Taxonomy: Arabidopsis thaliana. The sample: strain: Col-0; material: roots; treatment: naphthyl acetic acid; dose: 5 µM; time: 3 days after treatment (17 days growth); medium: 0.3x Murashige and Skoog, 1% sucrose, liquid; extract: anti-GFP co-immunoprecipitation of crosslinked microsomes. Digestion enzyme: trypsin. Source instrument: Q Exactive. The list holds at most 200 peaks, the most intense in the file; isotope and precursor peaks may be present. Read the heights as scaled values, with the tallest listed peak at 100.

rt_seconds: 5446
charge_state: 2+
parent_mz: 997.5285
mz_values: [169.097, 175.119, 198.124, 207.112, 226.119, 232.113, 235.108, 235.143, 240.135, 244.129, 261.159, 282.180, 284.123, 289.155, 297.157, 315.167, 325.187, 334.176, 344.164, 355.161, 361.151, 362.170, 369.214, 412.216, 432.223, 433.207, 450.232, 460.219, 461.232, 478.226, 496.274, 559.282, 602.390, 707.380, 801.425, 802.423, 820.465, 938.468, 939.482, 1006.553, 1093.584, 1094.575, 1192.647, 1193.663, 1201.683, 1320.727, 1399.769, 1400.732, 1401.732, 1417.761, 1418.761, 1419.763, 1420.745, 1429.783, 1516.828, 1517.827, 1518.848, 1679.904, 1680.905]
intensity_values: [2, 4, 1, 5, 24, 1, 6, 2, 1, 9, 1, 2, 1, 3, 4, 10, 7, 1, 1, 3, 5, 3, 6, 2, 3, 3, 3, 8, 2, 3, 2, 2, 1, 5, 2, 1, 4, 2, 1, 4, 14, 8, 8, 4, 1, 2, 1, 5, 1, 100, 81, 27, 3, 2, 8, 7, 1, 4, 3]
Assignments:
175.119  y1 +R
707.380  y6
820.465  y7 +I
1006.553  y8 +W
1093.584  y9 +S
1192.647  y10 +V
1320.727  y11 +Q
1417.761  y12 +P
1516.828  y13 +V
1679.904  y14 +Y
244.129  b3 +GSV
315.167  b4 +A
478.226  b5 +Y
1399.769  y12-H2O
1400.732  y12-NH3
226.119  b3-H2O
297.157  b4-H2O
460.219  b5-H2O
559.282  b6-H2O
450.232  a5
207.112  int. AY-CO
235.108  int. AY
261.159  int. IF
325.187  int. VPQ
334.176  int. VAY
412.216  int. PQVS
1401.732  y12-NH3 iso1
1418.761  y12 iso1
1419.763  y12 iso2
1517.827  y13 iso1
1680.905  y14 iso1
Assignment: GSVAYVPQVSWIFNATVR (confident)
Chemical formula: C93H140N24O25
Calculated mass: 1993.0421 Da
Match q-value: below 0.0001
Observed mass: 1993.042 Da
Residues the ladder does not order: G1-V3, F13-V17